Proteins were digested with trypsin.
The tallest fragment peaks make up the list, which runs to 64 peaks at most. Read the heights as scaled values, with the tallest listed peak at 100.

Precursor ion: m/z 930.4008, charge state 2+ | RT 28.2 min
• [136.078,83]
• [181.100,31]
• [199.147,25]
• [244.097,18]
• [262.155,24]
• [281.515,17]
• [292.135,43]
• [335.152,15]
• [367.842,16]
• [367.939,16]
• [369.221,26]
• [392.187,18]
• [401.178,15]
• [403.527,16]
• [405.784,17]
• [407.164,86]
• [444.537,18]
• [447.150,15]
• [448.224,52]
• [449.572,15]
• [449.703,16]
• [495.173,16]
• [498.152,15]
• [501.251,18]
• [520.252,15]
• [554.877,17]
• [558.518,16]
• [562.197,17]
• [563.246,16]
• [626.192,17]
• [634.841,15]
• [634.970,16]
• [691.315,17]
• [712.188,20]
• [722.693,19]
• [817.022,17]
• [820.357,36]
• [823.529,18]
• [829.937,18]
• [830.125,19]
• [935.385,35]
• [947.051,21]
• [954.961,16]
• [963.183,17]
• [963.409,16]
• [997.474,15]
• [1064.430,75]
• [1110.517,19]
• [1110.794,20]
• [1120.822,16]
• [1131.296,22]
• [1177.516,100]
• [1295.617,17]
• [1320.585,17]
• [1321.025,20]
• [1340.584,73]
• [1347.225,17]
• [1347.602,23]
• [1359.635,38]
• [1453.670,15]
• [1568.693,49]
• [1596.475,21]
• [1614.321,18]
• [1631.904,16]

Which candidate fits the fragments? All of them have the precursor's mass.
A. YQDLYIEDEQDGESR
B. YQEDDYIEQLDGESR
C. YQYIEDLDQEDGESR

YQDLYIEDEQDGESR, labeled A.

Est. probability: 99%
Fragment matches:
  136.08 immonium Y
  244.10 int(QD)
  262.16 y2
  292.14 b2
  392.19 int(DLY)
  407.16 b3
  448.22 y4
  520.25 b4
  563.25 y5
  691.32 y6
  820.36 y7
  935.39 y8
  1064.43 y9
  1177.52 y10
  1340.58 y11
  1453.67 y12
  1568.69 y13